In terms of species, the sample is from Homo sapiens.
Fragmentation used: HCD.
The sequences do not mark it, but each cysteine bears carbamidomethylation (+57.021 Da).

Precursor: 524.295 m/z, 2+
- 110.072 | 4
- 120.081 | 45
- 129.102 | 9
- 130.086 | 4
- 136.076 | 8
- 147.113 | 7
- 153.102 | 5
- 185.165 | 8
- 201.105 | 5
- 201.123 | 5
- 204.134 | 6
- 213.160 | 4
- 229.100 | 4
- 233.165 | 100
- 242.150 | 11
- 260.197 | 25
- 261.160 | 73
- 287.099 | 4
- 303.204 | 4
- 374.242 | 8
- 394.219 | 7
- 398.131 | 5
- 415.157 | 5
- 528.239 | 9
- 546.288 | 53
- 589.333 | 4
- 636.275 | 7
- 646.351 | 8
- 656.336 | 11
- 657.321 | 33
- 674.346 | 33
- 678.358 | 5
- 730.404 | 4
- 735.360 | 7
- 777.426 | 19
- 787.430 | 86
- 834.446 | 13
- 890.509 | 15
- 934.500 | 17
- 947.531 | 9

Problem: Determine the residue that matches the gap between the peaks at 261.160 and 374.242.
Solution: A difference of 113.082 is observed; it matches leucine or isoleucine (L/I), residue mass 113.084.

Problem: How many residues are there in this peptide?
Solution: It has 9 residues.

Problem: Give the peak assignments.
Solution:
147.113  y1
260.197  y2
546.288  y5
674.346  y6
787.430  y7
394.219  y7(2+)
934.500  y8
261.160  b2
374.242  b3
129.102  y1-18
130.086  y1-17
657.321  y6-17
656.336  b6-17
233.165  a2
242.150  int. IQ
287.099  int. GND
415.157  int. QGND
120.081  imm. F

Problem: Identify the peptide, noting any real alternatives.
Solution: LFIQGNDLK - 99%

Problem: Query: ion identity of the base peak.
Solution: mz=233.165; ion=a2; description=the first 2 residues (LF), charge 1+, minus CO

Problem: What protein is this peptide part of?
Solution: Plasma membrane calcium-transporting ATPase 2 (ATP2B2, Q01814), residues 227 to 235.